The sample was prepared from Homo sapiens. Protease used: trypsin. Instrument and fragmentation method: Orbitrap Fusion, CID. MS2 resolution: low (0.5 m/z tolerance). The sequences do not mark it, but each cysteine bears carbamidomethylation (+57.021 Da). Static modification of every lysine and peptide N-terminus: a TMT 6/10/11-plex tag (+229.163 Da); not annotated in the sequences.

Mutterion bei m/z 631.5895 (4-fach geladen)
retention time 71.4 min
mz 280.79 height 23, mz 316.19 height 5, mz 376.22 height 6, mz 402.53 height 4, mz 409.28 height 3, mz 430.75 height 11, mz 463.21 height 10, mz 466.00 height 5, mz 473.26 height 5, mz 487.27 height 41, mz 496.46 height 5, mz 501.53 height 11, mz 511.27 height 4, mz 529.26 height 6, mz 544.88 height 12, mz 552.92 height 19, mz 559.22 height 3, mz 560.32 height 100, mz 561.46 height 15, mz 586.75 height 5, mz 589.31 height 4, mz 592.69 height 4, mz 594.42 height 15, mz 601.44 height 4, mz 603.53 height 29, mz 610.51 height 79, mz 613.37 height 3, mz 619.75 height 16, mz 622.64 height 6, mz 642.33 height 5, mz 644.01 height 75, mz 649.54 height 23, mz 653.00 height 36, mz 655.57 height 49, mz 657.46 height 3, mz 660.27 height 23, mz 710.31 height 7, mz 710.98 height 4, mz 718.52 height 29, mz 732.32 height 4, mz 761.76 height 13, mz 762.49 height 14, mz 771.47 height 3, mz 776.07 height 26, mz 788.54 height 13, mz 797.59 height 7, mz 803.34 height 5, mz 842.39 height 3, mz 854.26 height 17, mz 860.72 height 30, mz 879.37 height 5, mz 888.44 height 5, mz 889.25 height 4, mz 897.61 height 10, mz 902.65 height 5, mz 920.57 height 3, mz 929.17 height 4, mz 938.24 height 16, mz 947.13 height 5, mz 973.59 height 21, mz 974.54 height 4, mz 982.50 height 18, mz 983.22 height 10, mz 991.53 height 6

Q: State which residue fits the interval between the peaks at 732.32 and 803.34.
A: Gap of 71.02 observed, consistent with residue mass 71.04 for alanine (A).

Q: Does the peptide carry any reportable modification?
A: No, nothing to report.

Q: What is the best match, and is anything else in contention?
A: DSWNAGIMTVMSALSVAPSK
Confidence: 99%

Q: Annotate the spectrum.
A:
280.79 → y3²⁺
376.22 → y1
463.21 → y2
487.27 → b7²⁺
501.53 → y8²⁺
544.88 → y9²⁺
560.32 → y3
561.46 → y3 isotope
603.53 → b9²⁺
610.51 → y10²⁺
644.01 → b10-H2O²⁺
653.00 → b10²⁺
660.27 → y11²⁺
718.52 → b11²⁺
732.32 → b4
761.76 → b12²⁺
776.07 → y13²⁺
788.54 → b13-H2O²⁺
797.59 → b13²⁺
803.34 → b5
854.26 → b14²⁺
897.61 → b15²⁺
938.24 → b16-H2O²⁺
947.13 → b16²⁺
973.59 → b7
974.54 → b7 isotope
982.50 → b17²⁺